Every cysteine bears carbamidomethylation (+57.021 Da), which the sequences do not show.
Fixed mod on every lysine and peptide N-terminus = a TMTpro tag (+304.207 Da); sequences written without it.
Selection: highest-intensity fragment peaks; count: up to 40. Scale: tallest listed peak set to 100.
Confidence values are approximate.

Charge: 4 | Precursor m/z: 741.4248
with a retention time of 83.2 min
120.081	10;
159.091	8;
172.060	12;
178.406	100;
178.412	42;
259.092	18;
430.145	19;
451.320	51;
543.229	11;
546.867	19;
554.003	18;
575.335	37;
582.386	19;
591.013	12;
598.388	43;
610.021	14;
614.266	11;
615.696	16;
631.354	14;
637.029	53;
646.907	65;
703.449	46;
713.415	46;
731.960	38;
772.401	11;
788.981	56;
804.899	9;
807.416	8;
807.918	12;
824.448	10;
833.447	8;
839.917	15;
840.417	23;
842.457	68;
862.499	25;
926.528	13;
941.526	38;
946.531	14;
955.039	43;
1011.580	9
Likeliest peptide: LKLEAELGNM(+15.99)QGLVEDFK (confidence 99%)
Modified residues: oxidation on M10
Molecular formula: C114[13C]21H223N25[15N]6O39S
Error: +1.2 ppm
Explained intensity: 56%
Bonds covered: 14 of 17
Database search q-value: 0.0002
Protein's organism: Homo sapiens
Measured neutral mass: 2961.670 Da
Annotated peaks: 842.457 is y4, 646.907 is b6^2, 788.981 is b9^2, 451.320 is y1, 713.415 is y3, 703.449 is b7^2, 598.388 is y2, 955.039 is b12^2, 731.960 is b8^2, 941.526 is y5, 862.499 is b10^2, 546.867 is b4^2, 582.386 is b5^2, 946.531 is b12-17^2, 926.528 is b11^2, 824.448 is y4-18, 120.081 is F immonium, 1011.580 is b13^2

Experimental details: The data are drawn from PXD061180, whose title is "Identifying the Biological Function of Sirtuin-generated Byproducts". Sample organism: Homo sapiens. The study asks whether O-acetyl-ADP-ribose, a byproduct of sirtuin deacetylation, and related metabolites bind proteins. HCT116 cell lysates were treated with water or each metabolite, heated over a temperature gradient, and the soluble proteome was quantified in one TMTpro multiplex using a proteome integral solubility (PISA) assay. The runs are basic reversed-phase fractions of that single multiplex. Recorded for this sample: strain: HCT116; material: cell lysate; extract: soluble fraction after 48-58 °C heat gradient; multiplexed treatments: water control, O-acetyl-ADP-ribose, ADP-ribose, nicotinamide, NAD, AMP (1 mM each). Digestion protease: trypsin. Measured on Orbitrap Fusion Lumos (HCD).